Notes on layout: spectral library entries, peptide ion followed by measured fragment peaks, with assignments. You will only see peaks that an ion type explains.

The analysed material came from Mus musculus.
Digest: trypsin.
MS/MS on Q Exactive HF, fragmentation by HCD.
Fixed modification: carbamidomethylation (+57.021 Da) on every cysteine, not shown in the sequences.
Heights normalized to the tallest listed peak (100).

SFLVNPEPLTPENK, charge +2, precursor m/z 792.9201
x=120.081 y=57 = immonium F
x=129.103 y=48 = y1-H2O
x=130.086 y=18 = y1-NH3
x=147.113 y=14 = y1
x=207.113 y=63 = a2
x=235.108 y=100 = b2
x=261.157 y=24 = y2
x=341.147 y=12 = NPE internal
x=348.192 y=56 = b3
x=487.251 y=73 = y4
x=538.289 y=11 = PEPLT internal
x=588.298 y=12 = y5
x=798.436 y=24 = y7
x=1024.534 y=21 = y9
x=1025.537 y=25 = y9 iso1
How sure: 0.99

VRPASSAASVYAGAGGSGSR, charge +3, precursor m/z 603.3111
x=129.066 y=8 = AG internal
x=136.076 y=93 = immonium Y
x=158.093 y=17 = y1-NH3
x=169.097 y=6 = PA internal
x=175.119 y=64 = y1
x=239.150 y=10 = b2-NH3
x=256.177 y=8 = b2
x=292.129 y=9 = YAG internal
x=319.173 y=6 = y3
x=405.217 y=9 = b9-H2O++
x=406.204 y=7 = y4
x=463.226 y=15 = y5
x=520.248 y=57 = y6
x=580.320 y=7 = b6-H2O
x=591.286 y=22 = y7
x=598.330 y=11 = b6
x=631.280 y=10 = y8-NH3
x=648.307 y=100 = y8
x=669.369 y=18 = b7
x=712.411 y=6 = a8
x=719.344 y=52 = y9
x=740.404 y=15 = b8
x=799.441 y=11 = a9
x=809.428 y=66 = b9-H2O
x=827.438 y=30 = b9
x=882.406 y=40 = y10
x=898.512 y=49 = a10
x=926.506 y=35 = b10
x=1089.569 y=6 = b11
How sure: 0.99

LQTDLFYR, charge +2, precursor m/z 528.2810
x=120.081 y=51 = immonium F
x=136.076 y=89 = immonium Y
x=158.093 y=24 = y1-NH3
x=175.119 y=100 = y1
x=201.124 y=15 = DL-CO internal
x=217.082 y=13 = TD internal
x=225.123 y=18 = b2-NH3
x=229.118 y=9 = DL internal
x=242.150 y=24 = b2
x=321.155 y=26 = y2-NH3
x=330.166 y=17 = TDL internal
x=338.182 y=26 = y2
x=468.225 y=9 = y3-NH3
x=485.251 y=40 = y3
x=598.335 y=93 = y4
x=713.362 y=29 = y5
x=814.410 y=91 = y6
x=925.441 y=18 = y7-NH3
How sure: 0.99

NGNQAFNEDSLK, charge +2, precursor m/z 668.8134
x=120.081 y=36 = immonium F
x=129.103 y=100 = y1-H2O
x=130.087 y=22 = y1-NH3
x=147.113 y=27 = y1
x=172.072 y=4 = b2
x=242.187 y=8 = y2-H2O
x=269.089 y=4 = b3-NH3
x=286.115 y=4 = b3
x=347.229 y=5 = y3
x=462.200 y=4 = AFNE internal
x=462.257 y=4 = y4
x=705.344 y=7 = y6
x=852.411 y=10 = y7
x=923.449 y=7 = y8
How sure: 0.99

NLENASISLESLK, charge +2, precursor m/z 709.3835
x=129.103 y=32 = y1-H2O
x=130.087 y=13 = y1-NH3
x=147.113 y=20 = y1
x=159.077 y=5 = AS internal
x=173.129 y=11 = SI-CO internal
x=183.113 y=28 = SI-H2O internal
x=186.088 y=7 = NA internal
x=200.140 y=100 = a2
x=201.124 y=9 = SI internal
x=211.108 y=17 = b2-NH3
x=215.139 y=13 = LE-CO internal
x=225.123 y=5 = LE-H2O internal
x=228.135 y=38 = b2
x=243.134 y=5 = LE internal
x=244.093 y=6 = EN internal
x=260.197 y=5 = y2
x=297.120 y=5 = ENA-H2O internal
x=312.156 y=5 = SLE-H2O internal
x=315.130 y=5 = ENA internal
x=330.166 y=6 = SLE internal
x=340.150 y=5 = b3-NH3
x=347.230 y=17 = y3
x=357.177 y=19 = b3
x=458.261 y=7 = y4-H2O
x=476.272 y=12 = y4
x=589.356 y=13 = y5
x=676.388 y=28 = y6
x=789.472 y=12 = y7
x=876.506 y=19 = y8
x=947.541 y=7 = y9
x=1061.584 y=14 = y10
x=1190.627 y=16 = y11
How sure: 0.99